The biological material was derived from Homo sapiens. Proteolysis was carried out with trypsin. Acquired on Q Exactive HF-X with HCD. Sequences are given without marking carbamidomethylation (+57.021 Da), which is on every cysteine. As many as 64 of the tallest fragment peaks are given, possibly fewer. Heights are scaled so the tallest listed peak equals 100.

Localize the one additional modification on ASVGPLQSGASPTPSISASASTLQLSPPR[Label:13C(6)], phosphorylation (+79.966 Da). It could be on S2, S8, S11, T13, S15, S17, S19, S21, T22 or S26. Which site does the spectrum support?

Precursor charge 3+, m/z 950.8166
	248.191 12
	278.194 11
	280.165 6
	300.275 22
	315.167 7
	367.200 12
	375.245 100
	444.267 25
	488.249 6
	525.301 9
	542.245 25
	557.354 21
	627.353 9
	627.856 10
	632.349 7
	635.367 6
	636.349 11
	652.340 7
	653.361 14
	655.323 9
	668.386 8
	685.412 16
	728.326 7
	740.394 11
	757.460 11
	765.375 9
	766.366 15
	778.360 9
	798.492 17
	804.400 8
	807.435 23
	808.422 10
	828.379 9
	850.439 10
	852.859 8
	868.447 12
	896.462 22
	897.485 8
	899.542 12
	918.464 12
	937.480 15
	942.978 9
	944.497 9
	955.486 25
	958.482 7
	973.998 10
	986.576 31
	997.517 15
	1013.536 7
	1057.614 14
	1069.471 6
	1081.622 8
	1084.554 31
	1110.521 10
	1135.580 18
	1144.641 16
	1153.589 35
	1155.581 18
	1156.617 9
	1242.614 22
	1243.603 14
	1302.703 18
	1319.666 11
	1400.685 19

What is seen for y4 at 542.245, y5 at 655.323 and y7 at 896.462 fits S26 and does not fit T22. Ion evidence (y4 at 542.245, y7 at 896.462 and y8 at 997.517) fits S26, not S21. ion(s): y4 at 542.245, y7 at 896.462 and y9 at 1084.554 | fits: S26 | does not fit: S19. S26 is the site: ASVGPLQSGASPTPSISASASTLQLS[Phospho]PPR[Label:13C(6)].

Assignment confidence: 0.99
Fragment ions:
* 375.25 = y3
* 1153.59 = b13
* 1084.55 = y9
* 986.58 = y9-H3PO4
* 955.49 = b11
* 542.25 = y4
* 444.27 = y4-H3PO4
* 1242.61 = y11
* 896.46 = y7
* 557.35 = y5-H3PO4
* 1400.69 = y13
* 1302.70 = y13-H3PO4
* 1135.58 = b13-H2O
* 1155.58 = y10
* 798.49 = y7-H3PO4
* 685.41 = y6-H3PO4
* 1144.64 = y11-H3PO4
* 997.52 = y8
* 937.48 = b11-H2O
* 766.37 = y6-NH3
* 1057.61 = y10-H3PO4
* 653.36 = b7
* 868.45 = b10
* 899.54 = y8-H3PO4
* 740.39 = b8
* 1319.67 = b15-H2O
* 278.19 = y2
* 850.44 = b10-H2O
* 525.30 = b6
* 765.38 = y6-H2O
* 655.32 = y5
* 315.17 = b4